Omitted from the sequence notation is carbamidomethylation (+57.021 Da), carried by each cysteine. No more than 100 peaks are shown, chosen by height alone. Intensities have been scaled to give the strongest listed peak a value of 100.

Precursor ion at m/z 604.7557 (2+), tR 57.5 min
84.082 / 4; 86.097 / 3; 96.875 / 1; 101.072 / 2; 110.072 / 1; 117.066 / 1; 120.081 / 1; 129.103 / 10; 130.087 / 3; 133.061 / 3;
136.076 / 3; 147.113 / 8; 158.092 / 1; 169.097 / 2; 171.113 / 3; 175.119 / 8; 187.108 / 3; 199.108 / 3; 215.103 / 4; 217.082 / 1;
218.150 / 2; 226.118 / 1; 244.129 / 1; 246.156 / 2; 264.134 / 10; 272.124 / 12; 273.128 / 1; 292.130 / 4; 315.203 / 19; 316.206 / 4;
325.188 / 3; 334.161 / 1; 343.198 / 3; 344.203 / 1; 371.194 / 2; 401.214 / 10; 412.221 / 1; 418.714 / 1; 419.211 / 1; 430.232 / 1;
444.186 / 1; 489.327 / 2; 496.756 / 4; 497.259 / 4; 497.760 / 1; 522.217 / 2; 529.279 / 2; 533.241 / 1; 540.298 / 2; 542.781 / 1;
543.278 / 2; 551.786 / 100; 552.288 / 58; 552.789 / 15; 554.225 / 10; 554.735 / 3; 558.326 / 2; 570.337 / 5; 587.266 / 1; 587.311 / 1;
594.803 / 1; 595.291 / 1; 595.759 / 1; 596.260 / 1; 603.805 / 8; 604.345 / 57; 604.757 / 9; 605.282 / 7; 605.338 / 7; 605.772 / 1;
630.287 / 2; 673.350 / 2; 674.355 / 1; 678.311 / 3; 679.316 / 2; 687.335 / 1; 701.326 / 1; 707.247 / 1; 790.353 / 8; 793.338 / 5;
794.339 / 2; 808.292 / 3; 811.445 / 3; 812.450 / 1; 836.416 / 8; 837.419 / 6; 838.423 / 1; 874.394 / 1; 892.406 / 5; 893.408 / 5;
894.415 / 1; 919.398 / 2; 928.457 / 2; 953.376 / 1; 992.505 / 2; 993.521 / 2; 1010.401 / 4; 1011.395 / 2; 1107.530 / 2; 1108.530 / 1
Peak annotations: y3 (401.214), y9(2+) (554.225), prec(2+) (604.757), y1 (175.119), y6 (793.338), y8 (1010.401), a2 (171.113), imm(Y) (136.076), b7 (808.292), b2 (199.108), y8 iso1 (1011.395), y5 (630.287), y6 iso1 (794.339), y7 (953.376), y1-17 (158.092)
Candidate sequences:
1) TPGCYNDPER (99%)
Chemical formula: C49H73N15O19S
Explained intensity: 12%
Peptide ends: one end was not made by the enzyme

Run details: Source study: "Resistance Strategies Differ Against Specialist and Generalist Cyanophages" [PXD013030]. The sample: organism: Synechococcus; treatment: cyanophage infection. Peptides were generated by digestion with trypsin. Spectra from Q Exactive, fragmentation method HCD.